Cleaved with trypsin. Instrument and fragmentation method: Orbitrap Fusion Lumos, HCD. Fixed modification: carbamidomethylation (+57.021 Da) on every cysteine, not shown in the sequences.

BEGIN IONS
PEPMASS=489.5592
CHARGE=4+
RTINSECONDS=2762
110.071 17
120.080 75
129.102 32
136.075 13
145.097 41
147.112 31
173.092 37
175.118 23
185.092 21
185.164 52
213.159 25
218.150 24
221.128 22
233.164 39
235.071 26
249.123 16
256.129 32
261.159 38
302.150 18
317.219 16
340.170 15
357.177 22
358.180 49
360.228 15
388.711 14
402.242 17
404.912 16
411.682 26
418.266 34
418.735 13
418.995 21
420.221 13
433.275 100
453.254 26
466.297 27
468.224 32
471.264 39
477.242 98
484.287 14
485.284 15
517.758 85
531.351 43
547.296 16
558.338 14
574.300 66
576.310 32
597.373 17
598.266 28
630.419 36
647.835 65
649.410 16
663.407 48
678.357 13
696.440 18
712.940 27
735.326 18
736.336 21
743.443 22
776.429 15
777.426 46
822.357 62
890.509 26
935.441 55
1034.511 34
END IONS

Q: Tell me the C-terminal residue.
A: Lysine, i.e. K.

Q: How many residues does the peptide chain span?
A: Its length is 18 residues.

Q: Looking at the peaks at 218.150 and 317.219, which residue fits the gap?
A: That is a gap of 99.069, so it matches valine (V) (residue mass 99.068).

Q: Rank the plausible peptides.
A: VLRDIVHKPGPIVLTVAK, very high, 99%

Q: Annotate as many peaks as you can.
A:
ion	m/z
immonium H	110.071
y1-H2O	129.102
y1	147.112
a2	185.164
b2	213.159
y2	218.150
y3	317.219
b11+++	404.912
y4	418.266
b4	484.287
y5	531.351
b10++	558.338
b5	597.373
y6	630.419
b12++	663.407
b6	696.440
b13++	712.940